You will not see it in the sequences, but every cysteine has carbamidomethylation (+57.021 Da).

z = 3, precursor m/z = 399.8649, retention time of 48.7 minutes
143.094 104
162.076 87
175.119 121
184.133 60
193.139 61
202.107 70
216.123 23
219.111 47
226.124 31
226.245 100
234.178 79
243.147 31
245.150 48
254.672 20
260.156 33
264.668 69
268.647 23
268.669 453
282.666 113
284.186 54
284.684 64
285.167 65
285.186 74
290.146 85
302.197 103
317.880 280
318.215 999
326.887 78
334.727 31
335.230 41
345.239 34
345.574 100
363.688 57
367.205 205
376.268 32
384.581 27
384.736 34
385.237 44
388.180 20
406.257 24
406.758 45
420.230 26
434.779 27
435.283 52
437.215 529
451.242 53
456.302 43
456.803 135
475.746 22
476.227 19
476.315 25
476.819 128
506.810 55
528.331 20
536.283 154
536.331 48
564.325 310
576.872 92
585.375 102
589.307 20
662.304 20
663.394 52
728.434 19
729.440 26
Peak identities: y1 175.119 | y2 290.146 | y3 437.215 | y3 2+ 219.111 | y4 536.283 | y4 2+ 268.647 | b2 285.167 | b5 662.304 | b4-H3PO4 451.242 | b4-H3PO4 2+ 226.124 | b5-H3PO4 564.325 | b5-H3PO4 2+ 282.666 | b6-H3PO4 663.394 | precursor-H3PO4 3+ 367.205
Proposed sequence: RQPS[Phospho]LVFDR - 99%
Modifications: phosphorylation on S4
Chemical formula: C49H81N16O17P
Theoretical neutral mass: 1196.5703 Da
Error: +2.1 ppm
Bonds covered: 5 of 8
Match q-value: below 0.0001

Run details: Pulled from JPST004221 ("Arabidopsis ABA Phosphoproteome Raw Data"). The sample was obtained from Arabidopsis thaliana. The sample: strain: Col-0; genotype: wild type; material: shoot; treatment: abscisic acid (ABA); dose: 50 µM; time: 90 min; extract: phosphopeptide enrichment (HAMMOC). The proteins underwent trypsin digestion. The measurements used Q Exactive as the mass spectrometer and HCD for fragmentation.